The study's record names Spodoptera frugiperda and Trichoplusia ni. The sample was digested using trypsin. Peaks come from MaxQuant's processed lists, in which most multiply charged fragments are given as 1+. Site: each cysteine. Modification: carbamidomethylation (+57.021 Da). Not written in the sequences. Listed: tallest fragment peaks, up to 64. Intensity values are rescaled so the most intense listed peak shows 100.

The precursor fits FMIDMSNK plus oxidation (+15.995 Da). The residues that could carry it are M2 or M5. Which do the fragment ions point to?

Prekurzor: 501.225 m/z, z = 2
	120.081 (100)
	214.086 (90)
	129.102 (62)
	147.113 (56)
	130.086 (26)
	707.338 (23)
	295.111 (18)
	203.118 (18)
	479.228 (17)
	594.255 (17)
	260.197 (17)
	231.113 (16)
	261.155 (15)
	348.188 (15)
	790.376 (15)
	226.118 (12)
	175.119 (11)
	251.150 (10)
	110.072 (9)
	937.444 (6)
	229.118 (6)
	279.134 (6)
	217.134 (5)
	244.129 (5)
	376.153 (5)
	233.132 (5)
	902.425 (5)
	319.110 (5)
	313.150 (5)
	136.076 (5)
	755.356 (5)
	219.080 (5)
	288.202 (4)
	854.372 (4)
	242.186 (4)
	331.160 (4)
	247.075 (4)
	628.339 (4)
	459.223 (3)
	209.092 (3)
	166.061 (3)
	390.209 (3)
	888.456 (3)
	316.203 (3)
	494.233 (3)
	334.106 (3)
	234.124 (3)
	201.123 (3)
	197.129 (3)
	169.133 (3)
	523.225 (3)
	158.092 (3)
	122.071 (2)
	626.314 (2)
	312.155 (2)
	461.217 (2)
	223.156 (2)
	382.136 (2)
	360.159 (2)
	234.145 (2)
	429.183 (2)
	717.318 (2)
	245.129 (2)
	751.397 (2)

When tested against b2 at 295.111, y4 at 479.228 and y6 at 707.338, the placement at M2 holds and the placement at M5 does not. M2 carries the modification: FM(+15.99)IDMSNK.

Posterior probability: 99%
Fragment ions:
* 120.08 = Imm-F
* 129.10 = y1-H2O
* 130.09 = y1-NH3
* 147.11 = y1
* 201.12 = internal ID-CO
* 219.08 = internal MS
* 229.12 = internal ID
* 231.11 = y4-H2O²⁺
* 244.13 = y2-NH3
* 247.08 = internal DM
* 261.16 = y2
* 295.11 = b2
* 331.16 = y3-NH3
* 334.11 = internal DMS
* 348.19 = y3
* 360.16 = internal IDM
* 376.15 = internal M(+15.99)ID
* 459.22 = b4-CH4SO
* 461.22 = y4-H2O
* 479.23 = y4
* 523.23 = b4
* 594.26 = y5
* 707.34 = y6
* 790.38 = y7-CH4SO
* 854.37 = y7